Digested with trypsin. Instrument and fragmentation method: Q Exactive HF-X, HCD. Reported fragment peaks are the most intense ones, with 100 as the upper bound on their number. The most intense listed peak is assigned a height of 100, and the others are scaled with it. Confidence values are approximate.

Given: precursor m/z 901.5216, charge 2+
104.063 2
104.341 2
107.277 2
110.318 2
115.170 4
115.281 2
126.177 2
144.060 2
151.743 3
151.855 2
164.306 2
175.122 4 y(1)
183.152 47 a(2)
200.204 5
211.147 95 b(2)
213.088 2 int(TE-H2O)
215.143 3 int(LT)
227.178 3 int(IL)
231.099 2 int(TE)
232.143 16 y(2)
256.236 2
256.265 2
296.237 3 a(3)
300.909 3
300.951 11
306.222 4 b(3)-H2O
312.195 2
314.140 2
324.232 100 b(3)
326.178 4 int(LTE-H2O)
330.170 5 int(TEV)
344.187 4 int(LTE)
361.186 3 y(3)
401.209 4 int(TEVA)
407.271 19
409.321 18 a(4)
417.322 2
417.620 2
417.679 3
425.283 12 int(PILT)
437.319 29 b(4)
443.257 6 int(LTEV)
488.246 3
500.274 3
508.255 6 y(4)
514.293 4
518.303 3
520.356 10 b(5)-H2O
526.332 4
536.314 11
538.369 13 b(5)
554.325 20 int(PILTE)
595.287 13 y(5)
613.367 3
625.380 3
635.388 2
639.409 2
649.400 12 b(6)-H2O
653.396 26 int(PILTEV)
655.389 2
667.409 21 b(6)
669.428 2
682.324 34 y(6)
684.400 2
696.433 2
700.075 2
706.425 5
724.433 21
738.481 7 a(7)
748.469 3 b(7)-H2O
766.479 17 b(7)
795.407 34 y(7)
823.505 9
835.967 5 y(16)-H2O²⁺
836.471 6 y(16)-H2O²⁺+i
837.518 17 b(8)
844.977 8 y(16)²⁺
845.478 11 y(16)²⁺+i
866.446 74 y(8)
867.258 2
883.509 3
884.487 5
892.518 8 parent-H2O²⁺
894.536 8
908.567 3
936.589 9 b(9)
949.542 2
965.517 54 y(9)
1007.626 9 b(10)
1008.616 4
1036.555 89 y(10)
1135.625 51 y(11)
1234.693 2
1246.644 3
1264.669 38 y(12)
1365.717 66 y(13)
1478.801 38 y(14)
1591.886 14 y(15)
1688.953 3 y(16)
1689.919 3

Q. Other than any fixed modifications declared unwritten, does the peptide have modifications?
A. The answer is no.

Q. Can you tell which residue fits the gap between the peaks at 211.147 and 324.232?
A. It works out to 113.085, which fits leucine or isoleucine (L/I) (residue mass 113.084).

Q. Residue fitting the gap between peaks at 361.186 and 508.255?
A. A difference of 147.069 is observed; it matches phenylalanine (F), residue mass 147.068.

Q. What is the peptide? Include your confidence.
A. IPILTEVAVALSSFEGR (prob. 0.99)

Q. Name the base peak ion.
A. The peak at m/z 324.232 comes from b(3), that is, the first 3 residues (IPI), charge 1+.

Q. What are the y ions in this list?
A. y1, y2, y3, y4, y5, y6, y7, y8, y9, y10, y11, y12, y13, y14, y15 and y16.

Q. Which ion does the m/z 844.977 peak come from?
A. Ion y(16)²⁺ is the peak at m/z 844.977: the last 16 residues (PILTEVAVALSSFEGR), charge 2+.

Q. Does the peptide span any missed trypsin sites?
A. No site was missed.